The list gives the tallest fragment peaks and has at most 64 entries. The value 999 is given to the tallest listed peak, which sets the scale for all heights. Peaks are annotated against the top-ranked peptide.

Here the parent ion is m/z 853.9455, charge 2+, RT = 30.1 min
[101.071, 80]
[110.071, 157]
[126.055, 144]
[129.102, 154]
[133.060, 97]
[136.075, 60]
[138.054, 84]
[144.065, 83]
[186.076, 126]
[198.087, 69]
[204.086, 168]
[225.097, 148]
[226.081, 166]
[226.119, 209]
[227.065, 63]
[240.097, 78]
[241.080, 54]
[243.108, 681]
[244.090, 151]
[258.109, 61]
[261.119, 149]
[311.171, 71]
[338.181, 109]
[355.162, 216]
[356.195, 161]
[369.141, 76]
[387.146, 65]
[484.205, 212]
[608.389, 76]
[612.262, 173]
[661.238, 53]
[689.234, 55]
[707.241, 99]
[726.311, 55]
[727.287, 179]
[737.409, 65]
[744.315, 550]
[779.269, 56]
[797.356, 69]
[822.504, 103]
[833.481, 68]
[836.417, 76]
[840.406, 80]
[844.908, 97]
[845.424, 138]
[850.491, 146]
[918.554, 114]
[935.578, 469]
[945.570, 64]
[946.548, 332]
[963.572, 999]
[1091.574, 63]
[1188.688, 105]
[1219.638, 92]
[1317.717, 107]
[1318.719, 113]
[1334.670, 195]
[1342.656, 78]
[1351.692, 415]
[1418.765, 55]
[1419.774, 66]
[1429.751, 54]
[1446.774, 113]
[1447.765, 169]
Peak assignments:
- y1 +N, 133.060
- y2 +Q, 261.119
- y6, 744.315
- y11, 1351.692
- b2 +QN, 243.108
- b3 +I, 356.195
- b6 +PQR, 737.409
- b7 +L, 850.491
- b8 +L, 963.572
- b10 +PQ, 1188.688
- b11 +E, 1317.717
- b12 +E, 1446.774
- y2-NH3, 244.090
- y6-H2O, 726.311
- y6-NH3, 727.287
- y11-NH3, 1334.670
- y12-NH3, 1447.765
- b2-H2O, 225.097
- b2-NH3, 226.081
- b3-H2O, 338.181
- b8-H2O, 945.570
- b8-NH3, 946.548
- b12-NH3, 1429.751
- a1, 101.071
- a8, 935.578
- a12, 1418.765
- precursor-NH3++, 845.424
- int(PQ), 226.119
- int(QE-H2O), 240.097
- int(QE), 258.109
- int(PQE), 355.162
- int(PQEE), 484.205
- int(PQRLL), 608.389
- int(PQEEQ), 612.262
- b11 isotope, 1318.719
- a12 isotope, 1419.774
Candidate: QNIPQRLLPQEEQN
ID confidence: firm
Other contenders: none close
Calculated monoisotopic mass: 1705.8747 Da
From protein: Protein obstructor-E (LOC103506532, A0A1S3CWB5)

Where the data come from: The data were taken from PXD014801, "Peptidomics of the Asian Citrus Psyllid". Sample origin: Diaphorina citri. Digestion protocol: none (no protease). Spectra from Orbitrap Fusion Lumos.